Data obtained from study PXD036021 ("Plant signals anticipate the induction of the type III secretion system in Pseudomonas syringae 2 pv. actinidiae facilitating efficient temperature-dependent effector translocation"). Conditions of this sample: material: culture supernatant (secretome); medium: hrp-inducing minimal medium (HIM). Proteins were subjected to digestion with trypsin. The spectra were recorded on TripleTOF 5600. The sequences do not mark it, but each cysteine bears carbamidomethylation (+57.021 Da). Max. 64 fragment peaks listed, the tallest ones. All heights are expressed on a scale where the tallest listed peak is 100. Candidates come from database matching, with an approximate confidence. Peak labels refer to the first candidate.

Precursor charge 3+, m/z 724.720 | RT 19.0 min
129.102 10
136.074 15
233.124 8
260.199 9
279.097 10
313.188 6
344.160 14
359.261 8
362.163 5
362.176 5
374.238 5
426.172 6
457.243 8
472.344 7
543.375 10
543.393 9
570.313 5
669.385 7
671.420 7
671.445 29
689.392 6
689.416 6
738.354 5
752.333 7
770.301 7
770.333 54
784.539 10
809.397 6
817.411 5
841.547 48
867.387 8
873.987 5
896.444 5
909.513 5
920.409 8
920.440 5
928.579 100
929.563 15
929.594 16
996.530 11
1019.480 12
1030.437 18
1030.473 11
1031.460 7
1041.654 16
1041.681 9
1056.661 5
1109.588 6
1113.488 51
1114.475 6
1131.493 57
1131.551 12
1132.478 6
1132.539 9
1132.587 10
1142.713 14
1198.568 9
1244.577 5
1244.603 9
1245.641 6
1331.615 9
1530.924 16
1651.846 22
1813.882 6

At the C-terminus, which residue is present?
Lysine (K)

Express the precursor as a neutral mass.
Multiplying (m/z − 1.00728) by 3 gives a neutral mass of 2171.138 Da.

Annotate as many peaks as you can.
  260.199 y2 +LK
  359.261 y3 +V
  472.344 y4 +L
  543.393 y5 +A
  671.445 y6 +Q
  784.539 y7 +I
  841.547 y8 +G
  928.579 y9 +S
  1041.654 y10 +I
  1142.713 y11 +T
  770.333 b6
  867.387 b7 +P
  1030.437 b8 +Y
  1131.493 b9 +T
  1244.577 b10 +I
  1331.615 b11 +S
  1813.882 b16
  129.102 y1-H2O
  752.333 b6-H2O
  1113.488 b9-H2O
  1114.475 b9-NH3
  279.097 int(YD)
  313.188 int(IQA)
  136.074 immonium Y

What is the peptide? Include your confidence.
* KYDFSEPYTISGIQALVLK (prob. 0.99)
Further peaks fit a co-eluting peptide: MAKPDDYVVLIPSDGSVISGYTTIINK (4+), giving y3 374.238, y6 689.416, b8 920.409, y9 996.530, b9 1019.480, b11 1245.641, y16 1651.846